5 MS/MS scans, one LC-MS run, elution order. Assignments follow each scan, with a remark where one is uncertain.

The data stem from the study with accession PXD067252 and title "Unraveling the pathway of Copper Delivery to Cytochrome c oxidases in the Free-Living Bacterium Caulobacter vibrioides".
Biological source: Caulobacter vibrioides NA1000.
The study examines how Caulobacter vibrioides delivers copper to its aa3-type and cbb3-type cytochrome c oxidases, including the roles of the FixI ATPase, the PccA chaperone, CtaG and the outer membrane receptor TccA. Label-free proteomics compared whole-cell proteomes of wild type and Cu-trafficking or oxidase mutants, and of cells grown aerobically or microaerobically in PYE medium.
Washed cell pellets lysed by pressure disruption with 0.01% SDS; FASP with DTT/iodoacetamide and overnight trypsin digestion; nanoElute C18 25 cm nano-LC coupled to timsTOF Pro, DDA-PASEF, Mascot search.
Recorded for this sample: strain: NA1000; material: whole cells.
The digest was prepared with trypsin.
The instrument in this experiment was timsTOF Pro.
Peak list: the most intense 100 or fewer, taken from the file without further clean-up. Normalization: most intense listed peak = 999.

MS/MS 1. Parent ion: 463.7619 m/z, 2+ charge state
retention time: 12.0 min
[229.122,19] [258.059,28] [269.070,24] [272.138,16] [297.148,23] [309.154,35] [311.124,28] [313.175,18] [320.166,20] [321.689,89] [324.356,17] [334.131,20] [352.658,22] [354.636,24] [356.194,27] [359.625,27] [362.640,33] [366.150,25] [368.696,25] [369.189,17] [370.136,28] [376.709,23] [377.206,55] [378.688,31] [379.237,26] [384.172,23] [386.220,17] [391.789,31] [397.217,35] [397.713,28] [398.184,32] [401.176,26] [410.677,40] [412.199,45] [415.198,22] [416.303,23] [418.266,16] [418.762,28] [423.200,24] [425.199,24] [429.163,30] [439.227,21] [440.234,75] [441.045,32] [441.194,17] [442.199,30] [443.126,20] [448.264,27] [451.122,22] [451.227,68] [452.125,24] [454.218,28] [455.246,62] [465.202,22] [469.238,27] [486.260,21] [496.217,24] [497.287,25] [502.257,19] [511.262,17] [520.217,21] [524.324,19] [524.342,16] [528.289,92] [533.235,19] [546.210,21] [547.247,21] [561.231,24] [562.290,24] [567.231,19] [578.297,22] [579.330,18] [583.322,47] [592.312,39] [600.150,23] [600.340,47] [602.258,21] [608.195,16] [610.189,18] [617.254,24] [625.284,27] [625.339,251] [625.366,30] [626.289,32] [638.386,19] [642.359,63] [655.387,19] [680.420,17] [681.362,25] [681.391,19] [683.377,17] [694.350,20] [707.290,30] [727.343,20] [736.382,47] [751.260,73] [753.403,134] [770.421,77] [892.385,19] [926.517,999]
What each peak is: 655.387 y7; 770.421 y8 +D; 272.138 b2 +RD; 440.234 b4 +AP; 376.709 b8^2; 753.403 y8-NH3; 377.206 y8-NH3^2; 423.200 b4-NH3; 455.246 parent-NH3^2
Candidate sequences:
1) RDAPVGVGR, 25%

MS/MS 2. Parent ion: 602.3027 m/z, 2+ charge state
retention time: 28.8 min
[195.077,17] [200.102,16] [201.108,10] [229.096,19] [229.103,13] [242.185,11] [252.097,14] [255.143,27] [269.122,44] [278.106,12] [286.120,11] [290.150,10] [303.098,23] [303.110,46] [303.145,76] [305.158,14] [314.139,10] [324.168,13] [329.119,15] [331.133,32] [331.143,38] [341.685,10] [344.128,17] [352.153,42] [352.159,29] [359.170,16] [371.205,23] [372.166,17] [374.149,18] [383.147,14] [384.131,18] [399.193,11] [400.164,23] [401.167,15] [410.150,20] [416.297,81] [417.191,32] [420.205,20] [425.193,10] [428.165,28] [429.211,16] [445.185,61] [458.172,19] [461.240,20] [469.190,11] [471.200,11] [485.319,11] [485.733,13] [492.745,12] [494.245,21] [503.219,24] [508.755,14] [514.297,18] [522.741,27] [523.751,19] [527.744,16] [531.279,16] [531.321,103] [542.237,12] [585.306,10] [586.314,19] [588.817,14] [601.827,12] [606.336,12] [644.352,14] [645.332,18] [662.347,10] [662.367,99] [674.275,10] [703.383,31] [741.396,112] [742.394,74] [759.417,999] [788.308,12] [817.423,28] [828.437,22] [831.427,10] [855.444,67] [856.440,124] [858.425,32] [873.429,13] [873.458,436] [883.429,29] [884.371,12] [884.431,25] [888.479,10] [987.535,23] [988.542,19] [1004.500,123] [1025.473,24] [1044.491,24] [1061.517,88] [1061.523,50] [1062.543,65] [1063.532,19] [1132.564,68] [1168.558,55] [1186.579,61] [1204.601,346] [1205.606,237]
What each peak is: none
Candidate sequences: not identified

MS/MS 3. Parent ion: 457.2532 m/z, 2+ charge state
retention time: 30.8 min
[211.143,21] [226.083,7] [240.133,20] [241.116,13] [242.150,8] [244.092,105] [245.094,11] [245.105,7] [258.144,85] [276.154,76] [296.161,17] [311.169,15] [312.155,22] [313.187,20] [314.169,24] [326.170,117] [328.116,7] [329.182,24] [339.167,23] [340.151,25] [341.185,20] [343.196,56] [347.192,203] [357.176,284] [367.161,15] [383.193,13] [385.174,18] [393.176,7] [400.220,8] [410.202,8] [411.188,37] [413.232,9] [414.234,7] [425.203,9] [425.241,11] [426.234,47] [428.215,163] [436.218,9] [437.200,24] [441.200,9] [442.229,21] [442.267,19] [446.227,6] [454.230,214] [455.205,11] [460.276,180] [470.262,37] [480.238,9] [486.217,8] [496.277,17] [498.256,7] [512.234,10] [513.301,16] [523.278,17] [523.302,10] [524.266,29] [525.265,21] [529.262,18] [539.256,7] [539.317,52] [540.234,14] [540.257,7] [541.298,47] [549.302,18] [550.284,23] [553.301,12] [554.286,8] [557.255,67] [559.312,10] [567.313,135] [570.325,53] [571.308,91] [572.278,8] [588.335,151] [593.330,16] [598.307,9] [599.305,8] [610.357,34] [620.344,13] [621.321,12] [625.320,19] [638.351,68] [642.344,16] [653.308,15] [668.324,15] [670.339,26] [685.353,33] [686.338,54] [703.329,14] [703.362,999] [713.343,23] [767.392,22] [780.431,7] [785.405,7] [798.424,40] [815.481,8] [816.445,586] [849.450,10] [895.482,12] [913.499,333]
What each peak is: none
Candidate sequences: unidentified

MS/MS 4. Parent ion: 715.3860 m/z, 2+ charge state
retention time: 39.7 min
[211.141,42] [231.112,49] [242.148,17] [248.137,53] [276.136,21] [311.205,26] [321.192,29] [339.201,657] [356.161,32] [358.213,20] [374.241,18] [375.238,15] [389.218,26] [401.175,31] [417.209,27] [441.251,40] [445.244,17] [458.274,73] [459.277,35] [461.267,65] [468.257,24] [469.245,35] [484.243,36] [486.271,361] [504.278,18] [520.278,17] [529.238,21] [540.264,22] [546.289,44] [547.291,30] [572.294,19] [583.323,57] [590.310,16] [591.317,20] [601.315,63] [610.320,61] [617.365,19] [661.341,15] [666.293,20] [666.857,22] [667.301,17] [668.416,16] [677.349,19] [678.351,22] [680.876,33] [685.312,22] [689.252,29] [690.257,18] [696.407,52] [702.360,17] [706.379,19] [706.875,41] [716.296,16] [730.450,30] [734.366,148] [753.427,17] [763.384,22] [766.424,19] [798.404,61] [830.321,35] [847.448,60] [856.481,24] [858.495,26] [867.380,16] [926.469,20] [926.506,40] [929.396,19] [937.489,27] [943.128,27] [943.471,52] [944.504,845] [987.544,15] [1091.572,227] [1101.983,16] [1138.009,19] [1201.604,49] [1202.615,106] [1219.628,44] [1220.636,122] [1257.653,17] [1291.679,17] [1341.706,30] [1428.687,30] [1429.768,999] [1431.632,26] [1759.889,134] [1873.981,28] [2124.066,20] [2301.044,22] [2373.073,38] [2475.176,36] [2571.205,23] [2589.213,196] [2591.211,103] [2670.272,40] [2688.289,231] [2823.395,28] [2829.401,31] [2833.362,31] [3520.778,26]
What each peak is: none
Candidate sequences: unidentified

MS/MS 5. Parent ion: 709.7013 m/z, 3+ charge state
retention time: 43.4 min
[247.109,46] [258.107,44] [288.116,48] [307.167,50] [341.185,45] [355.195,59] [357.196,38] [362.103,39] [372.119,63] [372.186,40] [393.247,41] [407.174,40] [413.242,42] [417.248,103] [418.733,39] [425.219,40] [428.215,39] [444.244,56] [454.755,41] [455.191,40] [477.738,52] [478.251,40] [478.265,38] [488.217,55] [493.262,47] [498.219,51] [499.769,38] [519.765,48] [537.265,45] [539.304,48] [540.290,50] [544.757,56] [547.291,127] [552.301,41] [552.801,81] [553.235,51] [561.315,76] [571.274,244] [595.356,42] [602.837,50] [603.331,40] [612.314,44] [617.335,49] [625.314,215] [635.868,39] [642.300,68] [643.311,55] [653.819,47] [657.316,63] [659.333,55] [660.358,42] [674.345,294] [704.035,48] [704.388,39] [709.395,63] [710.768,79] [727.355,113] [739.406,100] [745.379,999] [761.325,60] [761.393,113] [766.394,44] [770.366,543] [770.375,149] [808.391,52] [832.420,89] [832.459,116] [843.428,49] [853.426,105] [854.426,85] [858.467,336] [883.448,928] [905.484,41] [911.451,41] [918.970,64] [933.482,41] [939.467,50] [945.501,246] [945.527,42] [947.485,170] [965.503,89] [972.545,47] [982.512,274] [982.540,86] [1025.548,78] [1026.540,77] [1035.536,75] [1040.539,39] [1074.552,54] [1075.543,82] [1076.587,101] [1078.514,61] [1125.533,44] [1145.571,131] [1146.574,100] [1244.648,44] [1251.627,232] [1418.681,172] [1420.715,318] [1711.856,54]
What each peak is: none
Candidate sequences: unidentified
Some peaks fit a peptide that may have been co-isolated: KPETDAQLVAESIAQQLER (3+, m/z 709.37): 355.195 b3; 417.248 y3; 571.274 b5; 770.366 b7; 883.448 b8